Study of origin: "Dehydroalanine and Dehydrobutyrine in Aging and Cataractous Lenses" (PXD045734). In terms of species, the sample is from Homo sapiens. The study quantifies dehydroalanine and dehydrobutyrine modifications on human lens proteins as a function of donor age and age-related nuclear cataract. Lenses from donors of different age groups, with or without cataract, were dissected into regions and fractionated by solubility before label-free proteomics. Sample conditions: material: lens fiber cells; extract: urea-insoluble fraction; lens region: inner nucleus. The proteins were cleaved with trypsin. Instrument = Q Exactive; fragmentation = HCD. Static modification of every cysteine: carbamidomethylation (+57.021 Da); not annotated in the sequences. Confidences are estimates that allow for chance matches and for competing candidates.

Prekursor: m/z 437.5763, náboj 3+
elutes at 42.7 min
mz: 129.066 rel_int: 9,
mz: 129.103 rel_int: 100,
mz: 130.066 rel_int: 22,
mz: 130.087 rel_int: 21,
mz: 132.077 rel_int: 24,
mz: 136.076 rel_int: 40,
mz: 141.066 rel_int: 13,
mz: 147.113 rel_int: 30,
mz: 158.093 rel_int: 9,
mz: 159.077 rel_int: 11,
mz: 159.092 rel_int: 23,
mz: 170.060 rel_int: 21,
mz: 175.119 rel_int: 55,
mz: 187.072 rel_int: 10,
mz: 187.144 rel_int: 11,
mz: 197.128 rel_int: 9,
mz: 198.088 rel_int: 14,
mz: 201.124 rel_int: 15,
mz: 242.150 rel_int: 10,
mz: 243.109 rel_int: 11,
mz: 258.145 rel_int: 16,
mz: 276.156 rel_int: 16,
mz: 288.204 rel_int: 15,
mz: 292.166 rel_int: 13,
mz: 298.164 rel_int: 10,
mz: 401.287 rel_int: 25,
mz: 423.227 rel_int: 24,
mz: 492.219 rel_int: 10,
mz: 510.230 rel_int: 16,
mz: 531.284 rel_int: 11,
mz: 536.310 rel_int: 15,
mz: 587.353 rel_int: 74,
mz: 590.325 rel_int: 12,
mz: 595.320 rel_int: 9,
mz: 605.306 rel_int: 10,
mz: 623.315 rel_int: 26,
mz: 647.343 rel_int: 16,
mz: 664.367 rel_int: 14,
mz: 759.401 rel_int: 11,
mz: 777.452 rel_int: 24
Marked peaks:
147.113	y1 +K
276.156	y2 +E
423.227	y3 +F
536.310	y4 +I
664.367	y5 +Q
777.452	y6 +I
243.109	b3 +GGQ
129.103	y1-H2O
130.087	y1-NH3
258.145	y2-H2O
590.325	y9-NH3++
136.076	imm(Y)
Proposed sequence: GGQYKIQIFEK 99%
Theoretical neutral mass: 1309.7030 Da
Mass error: +3.1 ppm
Share of listed intensity explained: 39%
Bonds covered: 7 of 10
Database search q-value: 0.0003
Organism: Homo sapiens
Measured neutral mass: 1309.707 Da
Order not shown by the fragments: G1-Q3, Y4-K5